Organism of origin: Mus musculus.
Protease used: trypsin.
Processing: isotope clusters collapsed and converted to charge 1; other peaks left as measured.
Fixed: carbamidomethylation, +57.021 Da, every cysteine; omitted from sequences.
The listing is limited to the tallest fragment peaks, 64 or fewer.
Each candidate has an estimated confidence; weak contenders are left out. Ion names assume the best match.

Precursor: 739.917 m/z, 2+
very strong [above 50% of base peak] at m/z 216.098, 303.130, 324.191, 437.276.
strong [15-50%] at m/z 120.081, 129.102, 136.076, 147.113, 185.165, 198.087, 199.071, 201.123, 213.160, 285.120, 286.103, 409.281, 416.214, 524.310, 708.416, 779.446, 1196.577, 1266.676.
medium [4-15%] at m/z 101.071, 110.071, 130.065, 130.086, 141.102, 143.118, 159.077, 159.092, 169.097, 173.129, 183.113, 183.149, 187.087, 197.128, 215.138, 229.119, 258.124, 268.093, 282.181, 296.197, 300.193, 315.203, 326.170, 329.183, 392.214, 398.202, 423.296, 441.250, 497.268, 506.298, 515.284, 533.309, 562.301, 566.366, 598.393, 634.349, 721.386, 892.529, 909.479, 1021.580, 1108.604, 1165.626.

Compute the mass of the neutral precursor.
Take the m/z, subtract 1.00728, multiply what remains by 2, and you get 1477.819 Da.

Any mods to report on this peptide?
The answer is no.

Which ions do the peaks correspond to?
[(185.165, "a2"), (779.446, "y7"), (213.160, "b2"), (1266.676, "y12"), (147.113, "y1"), (120.081, "F immonium"), (129.102, "y1-H2O"), (296.197, "b3-H2O"), (441.250, "y3"), (1165.626, "y11"), (892.529, "y8"), (282.181, "LAP internal"), (130.086, "y1-NH3"), (1108.604, "y10"), (1021.580, "y9"), (562.301, "PAVFF internal")]

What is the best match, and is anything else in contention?
VLTGSELAPAVFFK
Probability correct: 0.99
Runners-up: none

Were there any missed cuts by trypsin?
Zero missed sites.